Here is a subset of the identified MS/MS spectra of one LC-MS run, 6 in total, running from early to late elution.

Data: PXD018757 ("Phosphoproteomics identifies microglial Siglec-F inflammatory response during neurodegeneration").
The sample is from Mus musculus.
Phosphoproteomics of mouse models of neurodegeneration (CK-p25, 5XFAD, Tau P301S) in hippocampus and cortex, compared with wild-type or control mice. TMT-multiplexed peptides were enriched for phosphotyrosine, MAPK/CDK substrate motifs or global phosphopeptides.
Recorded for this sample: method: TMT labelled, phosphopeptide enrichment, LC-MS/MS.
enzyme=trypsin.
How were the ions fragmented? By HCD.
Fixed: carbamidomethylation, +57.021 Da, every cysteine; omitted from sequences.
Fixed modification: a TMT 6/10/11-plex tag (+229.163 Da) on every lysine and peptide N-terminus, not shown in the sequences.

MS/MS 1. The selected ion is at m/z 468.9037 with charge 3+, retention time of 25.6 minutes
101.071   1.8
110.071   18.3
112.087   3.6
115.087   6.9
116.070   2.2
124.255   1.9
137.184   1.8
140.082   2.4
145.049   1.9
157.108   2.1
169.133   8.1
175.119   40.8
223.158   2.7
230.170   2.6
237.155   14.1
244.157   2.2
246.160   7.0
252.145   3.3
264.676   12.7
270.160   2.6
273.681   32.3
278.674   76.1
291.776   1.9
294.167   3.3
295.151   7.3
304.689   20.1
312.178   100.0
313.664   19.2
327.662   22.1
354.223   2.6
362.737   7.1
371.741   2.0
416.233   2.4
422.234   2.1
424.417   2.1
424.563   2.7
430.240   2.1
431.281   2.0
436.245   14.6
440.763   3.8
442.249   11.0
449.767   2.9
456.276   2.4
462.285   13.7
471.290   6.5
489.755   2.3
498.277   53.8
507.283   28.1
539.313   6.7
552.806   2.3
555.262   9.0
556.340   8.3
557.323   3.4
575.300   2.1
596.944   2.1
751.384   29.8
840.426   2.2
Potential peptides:
  SRT(ph)PVQDHR, 0.99
Formula: C52[13C]4H95N19[15N]O20P
Precursor error: +1.4 ppm
Bond coverage: 6 of 8
Source protein: Microtubule-associated protein 1B (Map1b, P14873)
Organism: Mus musculus
Identified fragments: [(101.071, "immonium Q"), (110.071, "immonium H"), (112.087, "immonium R-NH3"), (157.108, "y1-H2O"), (175.119, "y1"), (230.170, "whole tag"), (237.155, "b2²⁺"), (278.674, "b3-H3PO4²⁺"), (294.167, "y2-H2O"), (295.151, "y2-NH3"), (312.178, "y2"), (327.662, "b3²⁺"), (436.245, "precursor-H3PO4³⁺"), (440.763, "b6-H3PO4²⁺"), (456.276, "b2-NH3"), (489.755, "b6²⁺"), (498.277, "b7-H3PO4²⁺"), (555.262, "y4"), (556.340, "b3-H3PO4")]

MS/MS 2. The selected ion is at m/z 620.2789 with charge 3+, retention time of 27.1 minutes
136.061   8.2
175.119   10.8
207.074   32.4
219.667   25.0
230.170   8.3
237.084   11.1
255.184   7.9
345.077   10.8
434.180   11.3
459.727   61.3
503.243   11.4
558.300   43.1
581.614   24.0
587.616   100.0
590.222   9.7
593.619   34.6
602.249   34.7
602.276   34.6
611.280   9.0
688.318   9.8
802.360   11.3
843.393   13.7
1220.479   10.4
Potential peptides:
  SSGGREDSES(ph)PGTQR, 0.90
Formula: C66[13C]4H117N23[15N]O33P
Precursor error: +4.9 ppm
Bond coverage: 4 of 14
Source protein: Jupiter microtubule associated homolog 1 (Jpt1, P97825)
Organism: Mus musculus
Identified fragments: [(175.119, "y1"), (230.170, "whole tag"), (459.727, "b7²⁺"), (503.243, "b8²⁺"), (558.300, "y5"), (587.616, "precursor-H3PO4³⁺"), (602.276, "b10-H3PO4²⁺"), (843.393, "y8-H3PO4")]

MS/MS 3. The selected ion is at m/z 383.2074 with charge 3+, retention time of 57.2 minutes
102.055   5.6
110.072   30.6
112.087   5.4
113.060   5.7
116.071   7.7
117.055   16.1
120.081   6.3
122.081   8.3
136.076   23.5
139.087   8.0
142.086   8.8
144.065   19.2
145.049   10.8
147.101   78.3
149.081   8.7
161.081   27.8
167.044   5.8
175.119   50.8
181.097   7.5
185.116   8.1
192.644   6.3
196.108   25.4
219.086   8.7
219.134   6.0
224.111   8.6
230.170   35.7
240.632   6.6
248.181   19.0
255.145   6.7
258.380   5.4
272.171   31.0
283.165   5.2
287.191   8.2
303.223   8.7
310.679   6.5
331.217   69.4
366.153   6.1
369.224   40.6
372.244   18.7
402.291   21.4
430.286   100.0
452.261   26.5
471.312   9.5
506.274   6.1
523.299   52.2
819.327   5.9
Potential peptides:
  TVPAT(ph)PPR, 0.99
Formula: C45[13C]4H84N12[15N]O16P
Precursor error: +0.2 ppm
Bond coverage: 5 of 7
Source protein: SH3-containing GRB2-like protein 3-interacting protein 1 (Sgip1, Q8VD37)
Organism: Mus musculus
Identified fragments: [(112.087, "immonium R-NH3"), (175.119, "y1"), (185.116, "y3²⁺"), (230.170, "whole tag"), (255.145, "y2-NH3"), (272.171, "y2"), (303.223, "a1"), (310.679, "y6-H3PO4²⁺"), (331.217, "b1"), (369.224, "y3"), (402.291, "a2"), (430.286, "b2"), (452.261, "y4-H3PO4"), (523.299, "y5-H3PO4")]

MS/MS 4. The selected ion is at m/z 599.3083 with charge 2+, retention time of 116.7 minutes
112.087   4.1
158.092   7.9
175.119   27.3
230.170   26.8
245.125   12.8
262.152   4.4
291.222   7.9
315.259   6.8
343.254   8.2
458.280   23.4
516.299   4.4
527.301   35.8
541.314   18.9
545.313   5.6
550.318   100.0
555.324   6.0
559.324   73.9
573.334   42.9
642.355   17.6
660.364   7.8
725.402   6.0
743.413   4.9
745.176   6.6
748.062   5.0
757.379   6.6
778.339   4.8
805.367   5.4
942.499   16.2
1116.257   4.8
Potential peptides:
  LDS(ph)PTLSR, 0.99
Formula: C45[13C]4H86N12[15N]O19P
Precursor error: +1.3 ppm
Bond coverage: 5 of 7
Source protein: Sodium/hydrogen exchanger 1 (Slc9a1, Q61165)
Organism: Mus musculus
Identified fragments: [(112.087, "immonium R-NH3"), (158.092, "y1-NH3"), (175.119, "y1"), (230.170, "whole tag"), (245.125, "y2-NH3"), (262.152, "y2"), (315.259, "a1"), (343.254, "b1"), (458.280, "b2"), (527.301, "b3-H3PO4"), (550.318, "precursor-H3PO4²⁺"), (555.324, "y5-H2O"), (573.334, "y5"), (642.355, "y6-H3PO4"), (725.402, "b5-H3PO4"), (757.379, "y7-H3PO4"), (805.367, "b5-H2O")]

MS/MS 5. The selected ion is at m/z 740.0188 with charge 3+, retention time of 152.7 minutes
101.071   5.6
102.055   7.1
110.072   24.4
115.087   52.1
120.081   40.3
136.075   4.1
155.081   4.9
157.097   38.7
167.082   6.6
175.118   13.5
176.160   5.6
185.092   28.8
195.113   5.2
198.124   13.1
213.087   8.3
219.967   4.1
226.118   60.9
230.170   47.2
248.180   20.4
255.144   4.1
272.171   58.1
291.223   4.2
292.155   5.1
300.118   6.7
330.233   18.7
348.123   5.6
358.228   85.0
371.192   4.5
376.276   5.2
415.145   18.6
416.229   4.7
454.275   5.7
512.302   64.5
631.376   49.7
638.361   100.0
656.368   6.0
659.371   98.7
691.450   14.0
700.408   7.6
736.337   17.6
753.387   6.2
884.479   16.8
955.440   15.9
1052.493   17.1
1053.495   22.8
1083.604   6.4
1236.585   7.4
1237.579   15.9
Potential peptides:
  QPGFPQPSPSDDPSLS(ph)PR, 0.98
Formula: C91[13C]4H146N24[15N]O34P
Precursor error: +1.8 ppm
Bond coverage: 7 of 17
Source protein: Protein phosphatase 1 regulatory subunit 14A (Ppp1r14a, Q91VC7)
Organism: Mus musculus
Identified fragments: [(101.071, "immonium Q"), (120.081, "immonium F"), (155.081, "internal PG"), (157.097, "internal PS-CO"), (167.082, "internal PS-H2O"), (175.118, "y1"), (185.092, "internal PS"), (198.124, "internal PQ-CO"), (213.087, "internal DP"), (226.118, "internal PQ"), (230.170, "whole tag"), (255.144, "y2-NH3"), (272.171, "y2"), (300.118, "internal PSD"), (330.233, "a1"), (358.228, "b1"), (415.145, "internal PSDD"), (454.275, "y4-H3PO4"), (512.302, "b3"), (631.376, "a4"), (638.361, "y6-H3PO4"), (659.371, "b4"), (736.337, "y6"), (753.387, "y7-H3PO4"), (884.479, "b6"), (955.440, "y9-H3PO4"), (1052.493, "y10-H3PO4"), (1236.585, "y12-H3PO4")]

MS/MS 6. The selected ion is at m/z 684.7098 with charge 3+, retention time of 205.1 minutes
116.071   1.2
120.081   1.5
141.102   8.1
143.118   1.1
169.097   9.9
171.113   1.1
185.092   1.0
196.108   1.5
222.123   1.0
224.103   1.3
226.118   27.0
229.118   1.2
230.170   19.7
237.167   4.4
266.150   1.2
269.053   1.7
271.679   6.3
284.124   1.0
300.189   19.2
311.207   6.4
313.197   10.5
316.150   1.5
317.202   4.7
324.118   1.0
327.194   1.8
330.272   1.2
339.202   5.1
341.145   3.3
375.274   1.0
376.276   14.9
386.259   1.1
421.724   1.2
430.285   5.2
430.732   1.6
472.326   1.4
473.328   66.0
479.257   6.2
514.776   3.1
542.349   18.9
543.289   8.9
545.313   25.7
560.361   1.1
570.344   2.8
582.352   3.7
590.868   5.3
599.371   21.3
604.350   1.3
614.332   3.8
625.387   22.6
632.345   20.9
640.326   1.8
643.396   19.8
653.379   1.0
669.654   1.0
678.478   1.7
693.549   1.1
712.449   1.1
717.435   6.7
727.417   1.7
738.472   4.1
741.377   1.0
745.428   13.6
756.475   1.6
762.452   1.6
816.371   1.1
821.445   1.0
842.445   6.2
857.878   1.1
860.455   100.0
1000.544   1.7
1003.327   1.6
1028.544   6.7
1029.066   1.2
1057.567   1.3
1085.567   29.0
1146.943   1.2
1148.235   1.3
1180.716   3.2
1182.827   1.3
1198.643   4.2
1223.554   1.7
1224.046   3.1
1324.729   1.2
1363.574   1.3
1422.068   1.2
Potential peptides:
  SLDSLDPAGLLTS(ph)PK, 0.99
Formula: C82[13C]8H153N18[15N]2O31P
Precursor error: +5.8 ppm
Bond coverage: 13 of 14
Source protein: Disks large-associated protein 1 (Dlgap1, Q9D415)
Organism: Mus musculus
Identified fragments: [(141.102, "internal PA-CO"), (143.118, "internal GL-CO"), (169.097, "internal PA"), (171.113, "internal GL"), (226.118, "internal PAG"), (229.118, "internal LD"), (230.170, "whole tag"), (237.167, "y2²⁺"), (269.053, "internal TS(ph)"), (271.679, "y3-H3PO4²⁺"), (284.124, "internal DPA"), (316.150, "internal LDS"), (317.202, "b1"), (339.202, "internal PAGL"), (341.145, "internal DPAG"), (376.276, "y1"), (430.285, "b2"), (473.328, "y2"), (542.349, "y3-H3PO4"), (545.313, "b3"), (604.350, "a4"), (614.332, "b4-H2O"), (632.345, "b4"), (640.326, "y3"), (643.396, "y4-H3PO4"), (717.435, "a5"), (727.417, "b5-H2O"), (741.377, "y4"), (745.428, "b5"), (756.475, "y5-H3PO4"), (842.445, "b6-H2O"), (860.455, "b6"), (1000.544, "a8"), (1028.544, "b8"), (1057.567, "a9"), (1085.567, "b9"), (1198.643, "b10")]